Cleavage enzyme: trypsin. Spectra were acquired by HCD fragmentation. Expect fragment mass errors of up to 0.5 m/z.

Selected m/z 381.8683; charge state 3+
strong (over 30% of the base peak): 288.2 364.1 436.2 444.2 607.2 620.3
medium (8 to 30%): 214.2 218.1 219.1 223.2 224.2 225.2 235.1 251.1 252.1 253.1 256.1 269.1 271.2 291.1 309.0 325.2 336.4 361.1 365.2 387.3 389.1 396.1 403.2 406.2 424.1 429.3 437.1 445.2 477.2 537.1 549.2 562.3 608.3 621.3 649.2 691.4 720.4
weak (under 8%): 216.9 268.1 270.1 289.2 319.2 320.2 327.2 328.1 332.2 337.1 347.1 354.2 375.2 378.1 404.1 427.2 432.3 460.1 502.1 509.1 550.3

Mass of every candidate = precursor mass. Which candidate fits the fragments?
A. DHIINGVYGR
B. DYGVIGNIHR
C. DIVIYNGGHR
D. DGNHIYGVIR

It is D, DGNHIYGVIR. Matches (b and y ions) = 2 for A, 2 for B, 1 for C and 10 for D.

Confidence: very high, 99%
Peaks accounted for: {"b5++ or b3-H2O": 269.1, "y2-NH3": 271.2, "y2": 288.2, "y3": 387.3, "a4": 396.1, "b4-H2O": 406.2, "b4": 424.1, "y4-NH3": 427.2, "y4": 444.2, "y4 M+1": 445.2, "y5": 607.2, "y5 M+1": 608.3, "y6": 720.4}